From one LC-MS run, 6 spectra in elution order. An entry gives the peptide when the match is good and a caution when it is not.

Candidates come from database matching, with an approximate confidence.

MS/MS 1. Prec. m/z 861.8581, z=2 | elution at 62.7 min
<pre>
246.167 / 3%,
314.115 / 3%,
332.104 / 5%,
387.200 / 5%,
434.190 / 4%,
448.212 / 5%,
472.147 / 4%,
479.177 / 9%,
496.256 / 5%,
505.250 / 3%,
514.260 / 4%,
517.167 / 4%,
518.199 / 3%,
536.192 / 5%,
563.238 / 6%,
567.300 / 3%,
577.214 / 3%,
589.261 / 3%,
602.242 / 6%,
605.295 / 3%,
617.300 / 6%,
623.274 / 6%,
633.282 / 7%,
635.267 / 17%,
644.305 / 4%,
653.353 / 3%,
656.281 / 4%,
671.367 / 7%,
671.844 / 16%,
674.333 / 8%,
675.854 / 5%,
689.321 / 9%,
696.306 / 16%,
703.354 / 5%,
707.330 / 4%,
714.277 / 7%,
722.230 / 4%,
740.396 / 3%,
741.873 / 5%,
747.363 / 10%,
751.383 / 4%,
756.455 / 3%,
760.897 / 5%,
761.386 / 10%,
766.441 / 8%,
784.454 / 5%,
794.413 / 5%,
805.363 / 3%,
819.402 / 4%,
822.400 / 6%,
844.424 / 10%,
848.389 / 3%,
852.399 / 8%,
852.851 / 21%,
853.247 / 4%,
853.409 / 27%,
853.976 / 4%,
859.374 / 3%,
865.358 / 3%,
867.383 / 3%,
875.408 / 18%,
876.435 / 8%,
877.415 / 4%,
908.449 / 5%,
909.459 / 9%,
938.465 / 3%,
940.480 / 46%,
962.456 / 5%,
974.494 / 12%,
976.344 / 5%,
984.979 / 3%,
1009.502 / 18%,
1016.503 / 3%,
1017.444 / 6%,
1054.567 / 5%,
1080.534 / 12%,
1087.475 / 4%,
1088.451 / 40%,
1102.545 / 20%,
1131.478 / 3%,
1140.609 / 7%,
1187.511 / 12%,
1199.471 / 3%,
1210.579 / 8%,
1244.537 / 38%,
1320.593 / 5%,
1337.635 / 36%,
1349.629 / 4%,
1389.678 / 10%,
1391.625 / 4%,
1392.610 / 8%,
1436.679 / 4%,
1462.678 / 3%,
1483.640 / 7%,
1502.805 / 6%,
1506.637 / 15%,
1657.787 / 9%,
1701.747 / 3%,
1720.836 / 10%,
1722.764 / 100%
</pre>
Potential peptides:
  SEDFGVN[Ammonia-loss]EDLADSDAR (likely)
Fragment annotation:
m/z 1088.451: y10
m/z 1244.537: y12
m/z 852.851: p-H2O++
m/z 635.267: b6
m/z 696.306: y13++
m/z 1506.637: y14
m/z 1187.511: y11
m/z 747.363: y7
m/z 479.177: b4
m/z 714.277: b7-H2O
m/z 563.238: y5
m/z 976.344: b9
m/z 536.192: b5
m/z 448.212: y4
m/z 332.104: b3
m/z 1391.625: y13

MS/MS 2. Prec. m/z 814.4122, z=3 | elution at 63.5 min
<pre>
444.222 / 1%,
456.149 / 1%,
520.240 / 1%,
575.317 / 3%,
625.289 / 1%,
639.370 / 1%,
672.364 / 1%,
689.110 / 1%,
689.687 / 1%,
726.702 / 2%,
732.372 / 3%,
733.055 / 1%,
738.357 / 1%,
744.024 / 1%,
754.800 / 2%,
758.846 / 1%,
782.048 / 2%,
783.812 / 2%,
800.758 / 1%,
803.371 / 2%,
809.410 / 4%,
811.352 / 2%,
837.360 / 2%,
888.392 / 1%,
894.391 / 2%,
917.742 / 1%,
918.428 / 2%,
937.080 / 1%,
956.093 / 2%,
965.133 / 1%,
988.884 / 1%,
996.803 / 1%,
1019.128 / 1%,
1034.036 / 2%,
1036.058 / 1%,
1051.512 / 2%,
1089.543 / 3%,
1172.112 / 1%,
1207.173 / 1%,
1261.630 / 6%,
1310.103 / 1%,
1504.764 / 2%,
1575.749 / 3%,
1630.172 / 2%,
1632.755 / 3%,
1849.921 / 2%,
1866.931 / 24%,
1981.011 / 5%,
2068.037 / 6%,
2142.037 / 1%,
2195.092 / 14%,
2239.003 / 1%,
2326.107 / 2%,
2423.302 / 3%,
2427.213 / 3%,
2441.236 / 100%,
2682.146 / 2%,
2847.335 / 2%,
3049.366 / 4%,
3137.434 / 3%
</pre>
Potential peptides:
  VFQSLPHENKPLTLSNYQTN[Ammonia-loss]K (unlikely)
  VFQSLPHENKPLTLSN[Ammonia-loss]YQTNK (unlikely)
Fragment annotation (first sequence):
m/z 2441.236: p
m/z 1866.931: y16
m/z 2195.092: y19
m/z 1261.630: y11
m/z 809.410: b7
m/z 732.372: y19+++
m/z 1089.543: y19-NH3++
m/z 575.317: b5
m/z 837.360: y7
m/z 1034.036: y18++
m/z 1849.921: y16-NH3
m/z 1051.512: y9
m/z 672.364: b6
m/z 444.222: b4-H2O
m/z 689.687: y18+++

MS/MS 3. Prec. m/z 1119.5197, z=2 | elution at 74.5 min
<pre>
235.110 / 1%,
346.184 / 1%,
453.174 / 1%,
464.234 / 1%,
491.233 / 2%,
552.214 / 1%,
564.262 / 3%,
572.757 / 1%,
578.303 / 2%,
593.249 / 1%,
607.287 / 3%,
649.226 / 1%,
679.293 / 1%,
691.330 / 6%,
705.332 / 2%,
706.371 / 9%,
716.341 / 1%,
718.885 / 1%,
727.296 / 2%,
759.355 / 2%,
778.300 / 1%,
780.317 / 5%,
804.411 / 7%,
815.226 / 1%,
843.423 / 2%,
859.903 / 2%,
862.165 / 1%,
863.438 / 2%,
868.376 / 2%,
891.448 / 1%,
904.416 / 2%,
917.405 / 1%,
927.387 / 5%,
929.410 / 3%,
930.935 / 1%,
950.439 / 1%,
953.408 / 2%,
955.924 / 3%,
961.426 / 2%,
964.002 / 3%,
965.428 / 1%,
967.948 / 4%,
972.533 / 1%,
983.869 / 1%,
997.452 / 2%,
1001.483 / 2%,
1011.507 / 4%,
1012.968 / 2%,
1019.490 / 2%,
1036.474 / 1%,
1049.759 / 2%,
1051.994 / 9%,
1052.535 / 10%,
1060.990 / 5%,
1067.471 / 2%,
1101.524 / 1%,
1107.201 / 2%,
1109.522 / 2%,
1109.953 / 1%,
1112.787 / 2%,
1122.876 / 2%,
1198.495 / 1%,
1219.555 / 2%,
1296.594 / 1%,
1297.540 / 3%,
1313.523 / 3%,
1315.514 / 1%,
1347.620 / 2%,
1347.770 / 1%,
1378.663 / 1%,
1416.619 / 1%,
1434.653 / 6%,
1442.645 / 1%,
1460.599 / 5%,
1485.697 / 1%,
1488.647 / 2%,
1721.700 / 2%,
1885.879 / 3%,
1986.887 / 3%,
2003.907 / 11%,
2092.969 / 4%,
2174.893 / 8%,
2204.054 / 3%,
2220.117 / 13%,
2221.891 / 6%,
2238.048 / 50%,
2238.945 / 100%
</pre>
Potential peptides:
  VLYDAELSQM[Oxidation]QTHVSDTSVV (confident)
Molecular formula: C95H152N24O36S | Theoretical neutral mass: 2237.0522 Da | Residues whose order the peaks leave open: V1-E6, M10-T12, S18-V19
Fragment annotation:
m/z 2238.048: p
m/z 2003.907: b18-H2O
m/z 706.371: y7
m/z 1051.994: b19-H2O++
m/z 804.411: b7
m/z 1434.653: y13
m/z 691.330: b6
m/z 1060.990: b19++
m/z 967.948: b17++
m/z 607.287: y6
m/z 859.903: b15++
m/z 1347.620: y12
m/z 1219.555: y11
m/z 843.423: y8
m/z 1001.483: b9-H2O
m/z 1019.490: b9
m/z 891.448: b8
m/z 1416.619: y13-H2O
m/z 917.405: b16++

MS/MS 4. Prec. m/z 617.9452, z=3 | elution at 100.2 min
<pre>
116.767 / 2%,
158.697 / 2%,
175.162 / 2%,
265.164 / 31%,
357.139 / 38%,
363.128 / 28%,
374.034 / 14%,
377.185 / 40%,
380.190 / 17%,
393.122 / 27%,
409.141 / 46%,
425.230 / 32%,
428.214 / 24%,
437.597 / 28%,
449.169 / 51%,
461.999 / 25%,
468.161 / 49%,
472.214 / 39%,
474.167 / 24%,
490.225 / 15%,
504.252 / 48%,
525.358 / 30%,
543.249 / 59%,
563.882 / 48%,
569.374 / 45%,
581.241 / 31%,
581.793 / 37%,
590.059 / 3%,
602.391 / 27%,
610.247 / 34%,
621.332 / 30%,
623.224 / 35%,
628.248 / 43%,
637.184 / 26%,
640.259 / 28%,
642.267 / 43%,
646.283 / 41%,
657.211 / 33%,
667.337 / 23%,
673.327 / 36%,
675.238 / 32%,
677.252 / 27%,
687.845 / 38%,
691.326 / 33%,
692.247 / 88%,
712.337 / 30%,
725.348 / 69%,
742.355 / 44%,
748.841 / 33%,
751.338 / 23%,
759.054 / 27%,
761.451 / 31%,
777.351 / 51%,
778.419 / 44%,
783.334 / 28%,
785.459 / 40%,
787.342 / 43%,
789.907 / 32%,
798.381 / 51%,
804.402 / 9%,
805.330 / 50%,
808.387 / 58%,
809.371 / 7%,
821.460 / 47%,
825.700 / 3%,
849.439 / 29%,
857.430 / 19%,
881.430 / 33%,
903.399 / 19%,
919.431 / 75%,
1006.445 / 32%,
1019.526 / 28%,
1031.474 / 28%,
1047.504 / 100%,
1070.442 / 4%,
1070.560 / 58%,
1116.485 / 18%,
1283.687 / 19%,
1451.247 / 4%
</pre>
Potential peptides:
  M[Oxidation]TDQEAIQDLWQW[Oxidation]R (unlikely)
Fragment annotation:
m/z 1047.504: y7
m/z 692.247: b6
m/z 919.431: y6
m/z 805.330: b7
m/z 628.248: b6-CH4SO
m/z 377.185: y2
m/z 691.326: y4
m/z 474.167: b4-H2O
m/z 804.402: y5

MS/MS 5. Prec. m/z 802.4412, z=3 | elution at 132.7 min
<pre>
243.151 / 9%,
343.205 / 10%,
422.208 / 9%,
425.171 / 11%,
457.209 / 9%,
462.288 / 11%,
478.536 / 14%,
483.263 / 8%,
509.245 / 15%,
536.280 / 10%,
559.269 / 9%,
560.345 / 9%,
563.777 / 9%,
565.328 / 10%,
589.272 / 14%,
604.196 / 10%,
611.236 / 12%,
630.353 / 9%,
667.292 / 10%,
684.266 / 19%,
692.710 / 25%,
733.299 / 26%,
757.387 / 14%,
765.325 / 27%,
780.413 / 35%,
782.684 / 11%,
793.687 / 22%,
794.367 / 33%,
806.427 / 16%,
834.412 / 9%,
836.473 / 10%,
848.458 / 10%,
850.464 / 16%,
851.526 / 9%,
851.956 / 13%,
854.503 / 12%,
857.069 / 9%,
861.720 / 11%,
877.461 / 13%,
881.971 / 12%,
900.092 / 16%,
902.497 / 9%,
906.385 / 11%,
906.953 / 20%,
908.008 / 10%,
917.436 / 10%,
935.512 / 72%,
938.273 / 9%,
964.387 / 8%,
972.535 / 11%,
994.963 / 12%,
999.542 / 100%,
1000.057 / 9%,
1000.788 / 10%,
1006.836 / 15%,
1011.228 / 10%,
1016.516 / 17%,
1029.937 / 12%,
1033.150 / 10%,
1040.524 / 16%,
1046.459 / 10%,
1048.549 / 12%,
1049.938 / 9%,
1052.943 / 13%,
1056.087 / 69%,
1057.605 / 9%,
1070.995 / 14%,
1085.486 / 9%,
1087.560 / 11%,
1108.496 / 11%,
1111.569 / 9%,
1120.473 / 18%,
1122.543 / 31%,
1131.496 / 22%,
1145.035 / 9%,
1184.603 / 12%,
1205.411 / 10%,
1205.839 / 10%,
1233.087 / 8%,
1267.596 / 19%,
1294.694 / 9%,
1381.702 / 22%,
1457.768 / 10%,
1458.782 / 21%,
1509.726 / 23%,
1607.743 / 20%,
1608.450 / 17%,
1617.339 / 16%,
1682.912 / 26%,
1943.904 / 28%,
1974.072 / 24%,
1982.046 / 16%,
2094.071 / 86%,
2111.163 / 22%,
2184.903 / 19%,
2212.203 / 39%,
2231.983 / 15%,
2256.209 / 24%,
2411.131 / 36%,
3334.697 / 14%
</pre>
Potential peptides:
  FFLQGIQLN[Deamidated]TILPDARDPAFK (possible)
  FFLQGIQ[Deamidated]LNTILPDARDPAFK (unlikely)
Fragment annotation (first sequence):
m/z 999.542: y18++
m/z 2094.071: b19-H2O
m/z 935.512: y17++
m/z 1056.087: y19++
m/z 1682.912: y15-NH3
m/z 2111.163: y19
m/z 1458.782: y13
m/z 1016.516: y9
m/z 850.464: y15++
m/z 972.535: b17++
m/z 536.280: b4

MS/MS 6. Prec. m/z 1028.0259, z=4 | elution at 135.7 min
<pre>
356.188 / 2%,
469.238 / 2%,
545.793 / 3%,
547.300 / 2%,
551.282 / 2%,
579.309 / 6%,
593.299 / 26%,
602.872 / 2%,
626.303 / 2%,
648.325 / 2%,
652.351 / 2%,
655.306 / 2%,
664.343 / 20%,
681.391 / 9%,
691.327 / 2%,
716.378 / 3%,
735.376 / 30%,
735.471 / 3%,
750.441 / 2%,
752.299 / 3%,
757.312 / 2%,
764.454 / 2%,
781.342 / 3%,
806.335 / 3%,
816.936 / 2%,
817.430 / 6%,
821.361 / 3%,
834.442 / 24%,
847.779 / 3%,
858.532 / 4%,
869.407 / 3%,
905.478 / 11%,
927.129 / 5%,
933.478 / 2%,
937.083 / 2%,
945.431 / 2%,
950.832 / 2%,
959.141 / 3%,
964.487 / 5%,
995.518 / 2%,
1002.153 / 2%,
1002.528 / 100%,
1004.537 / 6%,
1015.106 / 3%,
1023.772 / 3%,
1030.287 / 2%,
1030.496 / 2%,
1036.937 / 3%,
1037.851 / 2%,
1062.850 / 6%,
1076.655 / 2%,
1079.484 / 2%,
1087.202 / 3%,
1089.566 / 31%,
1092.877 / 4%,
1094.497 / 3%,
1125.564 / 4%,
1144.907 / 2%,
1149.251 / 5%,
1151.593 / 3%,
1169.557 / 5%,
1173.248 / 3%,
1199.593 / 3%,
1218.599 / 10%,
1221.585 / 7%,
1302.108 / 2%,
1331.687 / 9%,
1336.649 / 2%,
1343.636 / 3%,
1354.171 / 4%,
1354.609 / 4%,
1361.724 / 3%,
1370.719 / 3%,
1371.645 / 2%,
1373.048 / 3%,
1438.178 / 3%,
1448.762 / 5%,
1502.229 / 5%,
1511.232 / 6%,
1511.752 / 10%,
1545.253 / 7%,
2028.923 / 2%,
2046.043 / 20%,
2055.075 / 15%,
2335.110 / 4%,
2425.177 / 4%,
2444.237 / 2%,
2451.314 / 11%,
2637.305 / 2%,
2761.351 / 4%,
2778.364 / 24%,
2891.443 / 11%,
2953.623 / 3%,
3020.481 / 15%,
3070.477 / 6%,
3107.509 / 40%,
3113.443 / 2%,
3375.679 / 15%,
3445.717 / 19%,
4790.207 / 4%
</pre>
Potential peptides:
  LPEEWSQWLGGSSWP[Oxidation]GYVRPLPPAAIESPAVAAPAYSR (unlikely)
  LPEEWSQWLGGSSW[Oxidation]PGYVRPLPPAAIESPAVAAPAYSR (unlikely)
Fragment annotation (first sequence):
m/z 1002.528: y10
m/z 3107.509: b28
m/z 1089.566: y11
m/z 735.376: y7
m/z 593.299: y5
m/z 2778.364: b25
m/z 834.442: y8
m/z 664.343: y6
m/z 3445.717: b32
m/z 3020.481: b27
m/z 905.478: y9
m/z 2891.443: b26
m/z 1218.599: y12
m/z 1331.687: y13
m/z 1221.585: b21++
m/z 1545.253: b28-H2O++
m/z 579.309: PPAAIE internal
m/z 1169.557: b9
m/z 1502.229: b27-NH3++
m/z 1354.171: b24++
m/z 2761.351: b25-NH3
m/z 2425.177: b21-NH3
m/z 1023.772: p-NH3++++
m/z 655.306: b5
m/z 757.312: PEEWSQ internal

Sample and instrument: Sample species: Homo sapiens. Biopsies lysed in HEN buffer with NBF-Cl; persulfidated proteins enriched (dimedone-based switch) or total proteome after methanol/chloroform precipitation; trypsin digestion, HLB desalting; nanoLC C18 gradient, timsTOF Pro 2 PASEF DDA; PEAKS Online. Protein cleavage by trypsin. Data acquired on timsTOF Pro 2.